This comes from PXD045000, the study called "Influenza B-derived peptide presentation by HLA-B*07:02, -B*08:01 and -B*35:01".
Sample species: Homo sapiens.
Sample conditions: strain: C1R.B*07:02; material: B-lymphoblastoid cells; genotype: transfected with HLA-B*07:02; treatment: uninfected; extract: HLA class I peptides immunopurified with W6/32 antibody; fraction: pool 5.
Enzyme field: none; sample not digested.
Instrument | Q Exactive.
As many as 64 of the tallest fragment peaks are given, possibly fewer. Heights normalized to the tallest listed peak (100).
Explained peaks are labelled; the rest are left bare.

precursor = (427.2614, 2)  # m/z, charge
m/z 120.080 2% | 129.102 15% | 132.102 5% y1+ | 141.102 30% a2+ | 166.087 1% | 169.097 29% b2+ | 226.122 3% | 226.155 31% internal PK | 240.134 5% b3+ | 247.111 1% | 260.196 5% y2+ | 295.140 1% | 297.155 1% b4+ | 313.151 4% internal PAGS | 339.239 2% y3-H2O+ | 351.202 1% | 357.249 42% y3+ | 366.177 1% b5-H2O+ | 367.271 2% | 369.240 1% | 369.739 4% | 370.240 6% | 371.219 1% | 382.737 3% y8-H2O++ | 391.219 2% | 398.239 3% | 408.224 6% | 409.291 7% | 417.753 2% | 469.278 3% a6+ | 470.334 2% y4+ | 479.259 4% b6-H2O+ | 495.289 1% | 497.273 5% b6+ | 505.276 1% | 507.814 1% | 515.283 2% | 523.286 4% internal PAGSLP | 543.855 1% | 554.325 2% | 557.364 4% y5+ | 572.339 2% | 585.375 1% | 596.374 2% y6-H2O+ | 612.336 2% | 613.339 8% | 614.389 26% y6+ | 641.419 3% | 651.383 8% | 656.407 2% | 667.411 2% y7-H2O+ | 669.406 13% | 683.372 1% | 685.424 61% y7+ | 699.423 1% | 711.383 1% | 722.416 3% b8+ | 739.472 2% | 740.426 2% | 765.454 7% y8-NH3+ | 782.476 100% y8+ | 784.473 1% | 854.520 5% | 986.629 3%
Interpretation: APAGSLPKI, high
Formula: C39H68N10O11 | Calculated mass: 852.5069 Da | Precursor error: +1.6 ppm | Share of listed intensity explained: 75% | Cleavages seen: 8 of 8 | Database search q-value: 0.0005 | Source protein: UbiA prenyltransferase domain-containing protein 1 (UBIAD1, Q9Y5Z9) | Precursor neutral mass: 852.508 Da